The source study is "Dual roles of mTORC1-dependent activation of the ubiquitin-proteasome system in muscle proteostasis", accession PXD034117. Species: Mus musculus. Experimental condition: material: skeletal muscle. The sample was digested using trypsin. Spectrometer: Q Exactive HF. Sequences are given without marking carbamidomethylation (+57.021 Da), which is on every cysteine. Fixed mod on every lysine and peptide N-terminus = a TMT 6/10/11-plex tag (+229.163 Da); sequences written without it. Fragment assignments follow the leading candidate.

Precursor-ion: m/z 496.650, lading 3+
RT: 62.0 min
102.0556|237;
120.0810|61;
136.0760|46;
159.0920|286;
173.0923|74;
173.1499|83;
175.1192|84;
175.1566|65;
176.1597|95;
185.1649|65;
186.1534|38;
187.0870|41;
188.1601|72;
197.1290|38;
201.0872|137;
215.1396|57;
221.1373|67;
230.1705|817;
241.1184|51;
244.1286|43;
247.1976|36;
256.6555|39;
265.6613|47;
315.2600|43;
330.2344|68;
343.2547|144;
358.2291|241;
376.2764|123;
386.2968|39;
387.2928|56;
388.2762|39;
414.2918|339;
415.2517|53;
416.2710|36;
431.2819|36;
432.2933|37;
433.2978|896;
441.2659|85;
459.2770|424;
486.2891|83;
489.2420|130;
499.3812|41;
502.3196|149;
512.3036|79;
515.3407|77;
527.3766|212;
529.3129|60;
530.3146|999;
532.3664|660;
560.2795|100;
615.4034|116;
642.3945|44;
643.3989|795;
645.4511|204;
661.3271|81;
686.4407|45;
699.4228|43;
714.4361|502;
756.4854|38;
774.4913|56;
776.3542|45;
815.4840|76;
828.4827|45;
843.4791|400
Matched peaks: 175.1192 is y1, 515.3407 is y7++, 358.2291 is b1, 459.2770 is b2, 530.3146 is b3, 643.3989 is b4, 441.2659 is b2-H2O, 512.3036 is b3-H2O, 330.2344 is a1, 431.2819 is a2, 502.3196 is a3, 615.4034 is a4, 102.0556 is imm E, 230.1705 is intact tag
Shortlist: {"QTALELAKR": 0.90, "QTALEALKR": 0.05}
Mods: only the fixed ones
Elemental formula: C60[13C]8H120N16[15N]2O18
Theoretical neutral mass: 1486.9237 Da
Explained intensity: 41%
From protein: Retinol dehydrogenase 13 (Rdh13, Q8CEE7)
Position in protein: 53-61
Taxon: Mus musculus
Probably mixed in: LAIWDTAGQER, 3+, precursor 496.94. Ions: 414.2918 is b2, 489.2420 is y4, 527.3766 is b3, 560.2795 is y5, 661.3271 is y6, 776.3542 is y7, 828.4827 is b5